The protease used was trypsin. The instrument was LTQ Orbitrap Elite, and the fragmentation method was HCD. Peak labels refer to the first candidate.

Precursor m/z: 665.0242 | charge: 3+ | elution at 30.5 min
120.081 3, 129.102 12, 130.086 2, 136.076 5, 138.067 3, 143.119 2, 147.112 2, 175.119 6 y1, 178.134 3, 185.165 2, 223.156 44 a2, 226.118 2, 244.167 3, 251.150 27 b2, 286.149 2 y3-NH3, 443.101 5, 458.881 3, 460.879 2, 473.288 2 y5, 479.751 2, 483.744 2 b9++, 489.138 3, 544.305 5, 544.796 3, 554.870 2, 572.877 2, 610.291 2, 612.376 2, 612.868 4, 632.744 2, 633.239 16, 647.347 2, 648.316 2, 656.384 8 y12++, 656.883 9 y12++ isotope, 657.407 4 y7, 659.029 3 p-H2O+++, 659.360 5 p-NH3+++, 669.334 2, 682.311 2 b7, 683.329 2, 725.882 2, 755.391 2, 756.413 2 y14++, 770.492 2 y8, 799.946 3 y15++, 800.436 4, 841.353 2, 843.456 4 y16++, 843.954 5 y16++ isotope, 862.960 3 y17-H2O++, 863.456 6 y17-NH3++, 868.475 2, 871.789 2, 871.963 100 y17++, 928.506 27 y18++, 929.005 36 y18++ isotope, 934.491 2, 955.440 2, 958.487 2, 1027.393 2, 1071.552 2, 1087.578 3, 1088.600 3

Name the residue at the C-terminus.
Arginine (R)

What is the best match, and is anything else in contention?
1) HIGSSAEQRQELLAAVGAR | almost certain